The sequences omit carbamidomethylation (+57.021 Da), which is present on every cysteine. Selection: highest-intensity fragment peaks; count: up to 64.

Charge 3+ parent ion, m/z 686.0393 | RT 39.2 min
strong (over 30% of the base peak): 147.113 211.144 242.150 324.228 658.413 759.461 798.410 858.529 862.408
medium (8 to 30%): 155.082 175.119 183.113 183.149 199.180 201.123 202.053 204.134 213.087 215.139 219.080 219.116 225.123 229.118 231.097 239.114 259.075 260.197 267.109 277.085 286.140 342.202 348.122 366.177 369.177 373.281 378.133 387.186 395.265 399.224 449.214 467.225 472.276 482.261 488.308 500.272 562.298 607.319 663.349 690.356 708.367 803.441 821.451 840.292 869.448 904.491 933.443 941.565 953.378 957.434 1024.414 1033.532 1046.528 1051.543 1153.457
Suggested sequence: IQVEHTITEM(ox)VTGIDLIK
Certainty: firm
Alternatives: none
Molecular formula: C90H154N22O30S | Calculated mass: 2055.0922 Da | Explained intensity: 49% | Bond coverage: 12 of 17 | Protein's organism: Aliivibrio salmonicida | Residues whose order the peaks leave open: I1-Q2, V3-H5, T8-E9, G13-I14
What each peak is: y1 = 147.113, y2 = 260.197, y3 = 373.281, y4 = 488.308, y6 = 658.413, y7 = 759.461, y8 = 858.529, b2 = 242.150, b5 = 607.319, b6 = 708.367, b7 = 821.451, b9 = 1051.543, y9-CH4SO = 941.565, b2-NH3 = 225.123, b6-H2O = 690.356, b7-H2O = 803.441, b8-H2O = 904.491, b9-H2O = 1033.532, int(GID) = 286.140, int(IDL) = 342.202, int(VEH) = 366.177, int(TEM(ox)) = 378.133, int(TGID) = 387.186, int(GIDL) = 399.224, int(VEHT) = 467.225

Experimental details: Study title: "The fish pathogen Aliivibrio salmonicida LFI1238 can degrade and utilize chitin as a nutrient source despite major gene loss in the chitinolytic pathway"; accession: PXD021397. The sample derives from Aliivibrio salmonicida LFI1238. Sample details: strain: LFI1238; medium: minimal medium with 1% beta-chitin as sole carbon source; time: mid-exponential phase. Proteolytic enzyme: trypsin. MS instrument: Q Exactive | fragmentation: HCD.